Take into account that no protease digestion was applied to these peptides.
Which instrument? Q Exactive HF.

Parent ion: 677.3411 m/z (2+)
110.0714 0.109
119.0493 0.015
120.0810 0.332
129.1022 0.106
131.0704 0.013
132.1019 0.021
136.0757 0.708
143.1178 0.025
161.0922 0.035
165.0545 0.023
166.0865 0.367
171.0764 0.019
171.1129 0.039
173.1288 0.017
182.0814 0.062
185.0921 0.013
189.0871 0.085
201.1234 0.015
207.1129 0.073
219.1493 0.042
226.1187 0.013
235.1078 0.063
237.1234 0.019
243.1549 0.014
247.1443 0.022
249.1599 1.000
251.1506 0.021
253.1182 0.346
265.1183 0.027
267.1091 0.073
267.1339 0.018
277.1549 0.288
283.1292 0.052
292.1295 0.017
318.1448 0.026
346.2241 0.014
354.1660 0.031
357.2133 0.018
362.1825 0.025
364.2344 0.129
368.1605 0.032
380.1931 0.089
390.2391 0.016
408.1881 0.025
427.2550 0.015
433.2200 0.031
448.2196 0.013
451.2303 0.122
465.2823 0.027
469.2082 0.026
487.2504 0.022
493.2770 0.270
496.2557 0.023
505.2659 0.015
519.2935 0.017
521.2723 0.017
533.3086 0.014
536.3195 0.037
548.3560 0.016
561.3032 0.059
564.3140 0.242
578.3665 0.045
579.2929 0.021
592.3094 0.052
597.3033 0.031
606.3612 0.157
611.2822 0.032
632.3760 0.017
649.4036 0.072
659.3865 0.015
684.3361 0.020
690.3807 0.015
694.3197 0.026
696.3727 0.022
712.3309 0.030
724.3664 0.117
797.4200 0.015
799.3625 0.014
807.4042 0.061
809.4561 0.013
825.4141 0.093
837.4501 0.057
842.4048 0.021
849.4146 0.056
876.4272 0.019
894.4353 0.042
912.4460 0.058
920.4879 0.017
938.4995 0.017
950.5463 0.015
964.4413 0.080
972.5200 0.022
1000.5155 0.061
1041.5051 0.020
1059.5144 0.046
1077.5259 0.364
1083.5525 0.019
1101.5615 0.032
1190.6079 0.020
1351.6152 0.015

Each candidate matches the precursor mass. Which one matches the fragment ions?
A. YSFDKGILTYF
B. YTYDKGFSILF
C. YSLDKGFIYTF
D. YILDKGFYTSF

Final answer: D, YILDKGFYTSF. b and y ions matched in the spectrum: 2 for A, 3 for B, 3 for C and 14 for D.

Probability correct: 99%
Peaks accounted for: 166.0865 -> y1, 253.1182 -> y2, 354.1660 -> y3, 849.4146 -> y7, 964.4413 -> y8, 1077.5259 -> y9, 1190.6079 -> y10, 277.1549 -> b2, 390.2391 -> b3, 505.2659 -> b4, 690.3807 -> b6, 837.4501 -> b7, 1000.5155 -> b8, 1101.5615 -> b9, 235.1078 -> y2-H2O, 1059.5144 -> y9-H2O, 487.2504 -> b4-H2O, 1083.5525 -> b9-H2O, 249.1599 -> a2, 809.4561 -> a7, 972.5200 -> a8, 161.0922 -> internal TS-CO, 171.0764 -> internal TS-H2O, 189.0871 -> internal TS, 237.1234 -> internal YT-CO, 265.1183 -> internal YT, 357.2133 -> internal LDK, 368.1605 -> internal GFY, 448.2196 -> internal DKGF, 469.2082 -> internal GFYT, 496.2557 -> internal KGFY, 120.0810 -> Imm-F, 136.0757 -> Imm-Y